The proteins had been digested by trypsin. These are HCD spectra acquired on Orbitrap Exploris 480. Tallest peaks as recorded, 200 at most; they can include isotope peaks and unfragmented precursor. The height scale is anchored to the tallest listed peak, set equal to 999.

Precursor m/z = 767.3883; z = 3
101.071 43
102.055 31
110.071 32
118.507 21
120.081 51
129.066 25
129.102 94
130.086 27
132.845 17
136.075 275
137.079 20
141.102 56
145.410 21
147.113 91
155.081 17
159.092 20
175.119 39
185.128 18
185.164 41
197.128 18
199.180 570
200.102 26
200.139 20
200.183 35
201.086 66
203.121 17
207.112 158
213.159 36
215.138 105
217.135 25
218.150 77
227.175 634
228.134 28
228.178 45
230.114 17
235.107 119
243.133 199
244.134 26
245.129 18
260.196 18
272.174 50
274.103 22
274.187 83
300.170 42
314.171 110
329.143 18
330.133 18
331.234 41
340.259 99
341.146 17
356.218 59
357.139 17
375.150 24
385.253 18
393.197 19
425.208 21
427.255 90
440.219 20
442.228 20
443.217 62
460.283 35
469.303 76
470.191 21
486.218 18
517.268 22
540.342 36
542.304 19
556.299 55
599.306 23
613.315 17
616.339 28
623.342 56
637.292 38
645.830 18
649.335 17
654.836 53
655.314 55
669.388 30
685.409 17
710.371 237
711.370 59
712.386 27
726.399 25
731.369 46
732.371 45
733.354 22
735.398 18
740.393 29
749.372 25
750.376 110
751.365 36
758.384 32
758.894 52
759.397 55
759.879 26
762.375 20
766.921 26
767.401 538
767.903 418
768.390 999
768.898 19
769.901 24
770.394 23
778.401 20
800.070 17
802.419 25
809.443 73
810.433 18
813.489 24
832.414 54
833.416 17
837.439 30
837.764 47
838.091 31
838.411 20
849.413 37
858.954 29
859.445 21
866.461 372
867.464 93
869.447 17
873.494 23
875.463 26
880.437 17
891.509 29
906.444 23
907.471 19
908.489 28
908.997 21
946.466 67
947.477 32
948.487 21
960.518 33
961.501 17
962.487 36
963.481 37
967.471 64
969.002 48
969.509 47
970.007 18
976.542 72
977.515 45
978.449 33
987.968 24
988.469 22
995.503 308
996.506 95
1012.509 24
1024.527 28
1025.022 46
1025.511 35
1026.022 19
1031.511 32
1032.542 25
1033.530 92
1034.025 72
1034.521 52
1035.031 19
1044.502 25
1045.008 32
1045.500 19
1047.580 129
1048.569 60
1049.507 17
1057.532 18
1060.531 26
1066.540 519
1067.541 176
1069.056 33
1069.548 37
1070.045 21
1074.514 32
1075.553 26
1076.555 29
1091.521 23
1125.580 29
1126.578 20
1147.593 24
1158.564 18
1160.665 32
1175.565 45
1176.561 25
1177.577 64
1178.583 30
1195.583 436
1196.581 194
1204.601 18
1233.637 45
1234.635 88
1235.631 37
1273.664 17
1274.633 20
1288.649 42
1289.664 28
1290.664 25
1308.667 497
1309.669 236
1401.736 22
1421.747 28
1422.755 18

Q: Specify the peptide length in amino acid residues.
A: 20 residues.

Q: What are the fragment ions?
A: 101.071 Imm-Q, 102.055 Imm-E, 110.071 Imm-H, 136.075 Imm-Y, 137.079 Imm-Y M+1, 175.119 y1, 207.112 a2, 235.107 b2, 274.187 y2, 517.268 y4, 599.306 y5-NH3, 616.339 y5, 731.369 y6, 762.375 b7, 769.901 y13^2, 832.414 y7, 833.416 y7 M+1, 946.466 y8, 947.477 y8 M+1, 948.487 y8 M+2, 969.002 y17^2, 969.509 y17^2 M+1, 970.007 y17^2 M+2, 1012.509 b9, 1024.527 y18-H2O^2, 1025.022 y18-NH3^2, 1033.530 y18^2, 1034.025 y18^2 M+1, 1034.521 y18^2 M+2, 1035.031 y18^2 M+3, 1060.531 y19-NH3^2, 1069.056 y19^2, 1074.514 y9, 1125.580 b10, 1126.578 b10 M+1, 1175.565 y10, 1176.561 y10 M+1, 1288.649 y11, 1289.664 y11 M+1, 1290.664 y11 M+2, 1401.736 y12

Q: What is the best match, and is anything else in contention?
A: YAEGEVLHLLTQNTDVQDVR - 99%
Probably mixed in: IIIEAEGVSYEIAK (2+), giving 147.113 y1, 218.150 y2, 227.175 b2, 331.234 y3, 340.259 b3, 469.303 b4, 540.342 b5, 623.342 y5, 710.371 y6, 726.399 b7, 809.443 y7, 866.461 y8, 995.503 y9, 1066.540 y10, 1195.583 y11, 1204.601 b11, 1308.667 y12, 1421.747 y13